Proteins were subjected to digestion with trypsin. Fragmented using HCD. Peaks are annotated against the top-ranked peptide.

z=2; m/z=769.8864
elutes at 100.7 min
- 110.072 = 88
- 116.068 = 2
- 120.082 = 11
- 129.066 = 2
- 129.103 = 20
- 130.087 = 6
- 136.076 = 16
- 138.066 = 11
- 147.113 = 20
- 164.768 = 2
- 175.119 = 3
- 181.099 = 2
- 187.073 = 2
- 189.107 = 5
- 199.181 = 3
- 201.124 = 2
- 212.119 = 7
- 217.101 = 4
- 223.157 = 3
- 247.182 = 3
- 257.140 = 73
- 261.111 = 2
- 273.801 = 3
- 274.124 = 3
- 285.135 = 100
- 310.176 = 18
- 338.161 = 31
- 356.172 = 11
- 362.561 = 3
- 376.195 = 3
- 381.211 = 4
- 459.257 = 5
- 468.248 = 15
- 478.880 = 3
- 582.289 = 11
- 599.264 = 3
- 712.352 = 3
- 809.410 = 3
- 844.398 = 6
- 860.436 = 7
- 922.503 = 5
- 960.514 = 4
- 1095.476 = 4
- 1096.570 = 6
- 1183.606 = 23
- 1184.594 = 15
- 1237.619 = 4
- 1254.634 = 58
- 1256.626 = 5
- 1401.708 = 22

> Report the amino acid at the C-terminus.
Lysine, i.e. K.

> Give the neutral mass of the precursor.
1537.758 Da. Working: subtract the proton mass 1.00728 from the m/z, then multiply by 2.

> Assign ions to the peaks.
Imm-H 110.072, Imm-F 120.082, y1-H2O 129.103, y1-NH3 130.087, Imm-Y 136.076, y1 147.113, SL internal 201.124, a2 257.140, b2 285.135, y2 310.176, b3-H2O 338.161, b3 356.172, y3 381.211, y4 468.248, y5 582.289, b6-H2O 599.264, b7-H2O 712.352, y7 809.410, b8 844.398, y8 922.503, y10 1096.570, y11 1183.606, y12-NH3 1237.619, y12 1254.634, y13 1401.708

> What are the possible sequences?
* HFASSSLNLNSAYK (prob. 99%)

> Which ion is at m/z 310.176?
The ion observed at m/z 310.176 is y2. It represents the last 2 residues (YK), charge 1+.

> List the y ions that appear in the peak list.
y1, y2, y3, y4, y5, y7, y8, y10, y11, y12 and y13.

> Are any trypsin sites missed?
It has none.